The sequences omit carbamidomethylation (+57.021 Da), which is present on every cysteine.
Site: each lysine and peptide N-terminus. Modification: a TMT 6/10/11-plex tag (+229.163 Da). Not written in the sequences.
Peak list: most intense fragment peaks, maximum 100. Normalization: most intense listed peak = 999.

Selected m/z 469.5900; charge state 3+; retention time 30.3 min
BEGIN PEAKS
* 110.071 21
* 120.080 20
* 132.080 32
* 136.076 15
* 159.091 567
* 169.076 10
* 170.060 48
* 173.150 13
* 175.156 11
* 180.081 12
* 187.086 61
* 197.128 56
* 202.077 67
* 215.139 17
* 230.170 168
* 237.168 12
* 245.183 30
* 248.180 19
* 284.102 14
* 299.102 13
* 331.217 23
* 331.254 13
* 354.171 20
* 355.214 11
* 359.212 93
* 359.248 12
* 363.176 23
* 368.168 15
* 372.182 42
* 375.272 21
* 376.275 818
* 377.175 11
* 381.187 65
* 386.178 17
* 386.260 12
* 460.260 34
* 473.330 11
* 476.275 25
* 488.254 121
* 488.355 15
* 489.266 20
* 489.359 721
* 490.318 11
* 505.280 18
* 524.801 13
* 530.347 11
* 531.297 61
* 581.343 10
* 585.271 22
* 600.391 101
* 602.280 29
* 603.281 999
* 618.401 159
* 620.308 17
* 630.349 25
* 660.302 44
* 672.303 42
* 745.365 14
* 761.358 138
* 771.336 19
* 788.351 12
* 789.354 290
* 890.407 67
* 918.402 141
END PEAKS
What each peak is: 376.28 y1+ | 489.36 y2+ | 245.18 y2++ | 618.40 y3+ | 460.26 y5++ | 359.21 b1+ | 488.25 b2+ | 603.28 b3+ | 789.35 b4+ | 918.40 b5+ | 359.25 y1-NH3+ | 600.39 y3-H2O+ | 585.27 b3-H2O+ | 331.22 a1+ | 890.41 a5+ | 159.09 immonium W | 230.17 whole tag
Assignment: EEDWELK 0.99
Modified residues: only the fixed ones
Formula: C58[13C]8H101N11[15N]2O20
Theoretical neutral mass: 1405.7495 Da
Precursor mass error: -0.9 ppm
Backbone bonds with an ion: 6 of 6
Observed mass: 1405.748 Da
Order taken from the database: none

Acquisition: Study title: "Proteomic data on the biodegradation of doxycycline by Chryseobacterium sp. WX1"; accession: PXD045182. Material from Chryseobacterium sp. P567 was analysed. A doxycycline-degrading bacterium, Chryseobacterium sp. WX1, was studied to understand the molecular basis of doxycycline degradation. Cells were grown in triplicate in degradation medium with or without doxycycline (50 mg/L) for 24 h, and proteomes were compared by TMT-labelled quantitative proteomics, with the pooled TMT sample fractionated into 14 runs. Sample details: strain: WX1; material: cells; time: 24 h; medium: doxycycline degradation medium. The peptides result from digestion with trypsin. For these measurements the instrument was Orbitrap Exploris 480 and fragmentation was done by HCD.